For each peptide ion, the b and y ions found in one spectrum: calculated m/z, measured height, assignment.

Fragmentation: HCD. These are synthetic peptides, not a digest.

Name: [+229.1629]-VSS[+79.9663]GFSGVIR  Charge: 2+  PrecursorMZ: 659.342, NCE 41
'175.119' '1000' (y1)
'288.203' '110' (y2)
'329.239' '420' (b1)
'387.271' '30' (y3)
'416.271' '130' (b2)
'444.293' '80' (y4)
'531.325' '60' (y5)
'678.393' '20' (y6)
'735.415' '70' (y7)

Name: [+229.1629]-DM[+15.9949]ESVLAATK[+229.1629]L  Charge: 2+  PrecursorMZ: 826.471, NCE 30
'345.197' '690' (b1)
'489.360' '370' (y2)
'492.233' '140' (b2)
'590.407' '480' (y3)
'621.275' '320' (b3)
'661.445' '580' (y4)
'708.307' '170' (b4)
'732.482' '660' (y5)
'760.923' '1000' (b10 2+)
'807.376' '330' (b5)
'845.566' '620' (y6)
'920.460' '260' (b6)
'944.634' '170' (y7)
'991.497' '220' (b7)
'1031.666' '300' (y8)
'1062.534' '130' (b8)
'1160.709' '130' (y9)
'1163.582' '100' (b9)
'1307.744' '70' (y10)

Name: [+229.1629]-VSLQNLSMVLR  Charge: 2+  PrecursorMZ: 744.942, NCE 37
'175.119' '759' (y1)
'288.203' '103' (y2)
'329.239' '586' (b1)
'387.271' '69' (y3)
'416.271' '345' (b2)
'518.312' '69' (y4)
'529.355' '207' (b3)
'605.344' '103' (y5)
'657.413' '276' (b4)
'718.428' '103' (y6)
'771.456' '414' (b5)
'832.471' '172' (y7)
'884.540' '207' (b6)
'960.530' '241' (y8)
'971.572' '345' (b7)
'1073.614' '207' (y9)
'1102.613' '241' (b8)
'1160.646' '1000' (y10)
'1201.681' '207' (b9)
'1314.765' '172' (b10)

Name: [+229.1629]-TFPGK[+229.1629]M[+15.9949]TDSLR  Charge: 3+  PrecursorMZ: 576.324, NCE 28
'175.119' '421' (y1)
'331.218' '158' (b1)
'375.235' '1000' (y3)
'478.286' '158' (b2)
'490.262' '105' (y4)
'495.313' '158' (b5 2+)
'568.831' '53' (b6 2+)
'625.342' '211' (y9 2+)
'676.868' '631' (b8 2+)
'698.876' '105' (y10 2+)
'720.384' '105' (b9 2+)
'776.926' '158' (b10 2+)